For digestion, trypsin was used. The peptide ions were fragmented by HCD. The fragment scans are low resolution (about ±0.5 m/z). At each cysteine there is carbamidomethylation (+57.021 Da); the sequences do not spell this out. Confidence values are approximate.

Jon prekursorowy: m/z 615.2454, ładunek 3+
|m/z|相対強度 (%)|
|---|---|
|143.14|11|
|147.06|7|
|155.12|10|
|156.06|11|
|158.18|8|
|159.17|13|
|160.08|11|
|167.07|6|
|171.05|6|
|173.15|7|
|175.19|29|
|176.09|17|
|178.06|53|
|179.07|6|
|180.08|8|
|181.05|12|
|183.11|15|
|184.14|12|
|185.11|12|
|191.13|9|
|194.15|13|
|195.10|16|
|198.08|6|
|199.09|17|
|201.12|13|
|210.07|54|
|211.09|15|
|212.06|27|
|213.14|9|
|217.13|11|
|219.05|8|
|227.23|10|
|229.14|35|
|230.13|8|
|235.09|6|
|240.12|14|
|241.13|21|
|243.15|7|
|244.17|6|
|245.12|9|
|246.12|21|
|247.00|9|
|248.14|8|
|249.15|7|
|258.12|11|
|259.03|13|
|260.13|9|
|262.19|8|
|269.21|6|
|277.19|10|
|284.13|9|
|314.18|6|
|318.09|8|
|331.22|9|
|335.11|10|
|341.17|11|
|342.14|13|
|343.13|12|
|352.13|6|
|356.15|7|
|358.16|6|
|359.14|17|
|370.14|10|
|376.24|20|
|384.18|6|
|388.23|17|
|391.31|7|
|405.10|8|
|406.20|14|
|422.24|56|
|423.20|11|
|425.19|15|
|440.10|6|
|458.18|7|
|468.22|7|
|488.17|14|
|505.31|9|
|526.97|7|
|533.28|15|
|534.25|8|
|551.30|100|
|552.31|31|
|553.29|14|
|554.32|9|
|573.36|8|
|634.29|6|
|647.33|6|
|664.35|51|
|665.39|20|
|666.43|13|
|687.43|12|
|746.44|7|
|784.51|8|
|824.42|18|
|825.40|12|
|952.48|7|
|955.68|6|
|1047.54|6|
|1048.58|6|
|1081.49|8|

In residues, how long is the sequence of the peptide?
14 residues.

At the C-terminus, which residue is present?
That is arginine (R).

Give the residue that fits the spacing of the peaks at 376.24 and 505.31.
The distance between the peaks is 129.07, which fits the residue mass of glutamate (E), 129.04.

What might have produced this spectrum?
NNFEEEEQCLESCR
Estimated probability: 99%
Not ruled out: none close

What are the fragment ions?
  551.30 y4
  422.24 y3
  664.35 y5
  229.14 b2
  552.31 y4 iso1
  175.19 y1
  665.39 y5 iso1
  376.24 b3
  824.42 y6
  533.28 y4-H2O
  201.12 a2
  825.40 y6 iso1
  423.20 y3 iso1
  335.11 y2
  505.31 b4
  158.18 y1-NH3
  1081.49 y8
  952.48 y7
  358.16 b3-H2O
  634.29 b5

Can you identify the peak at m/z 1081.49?
What appears at m/z 1081.49 is y8, namely the last 8 residues (EQCLESCR), charge 1+.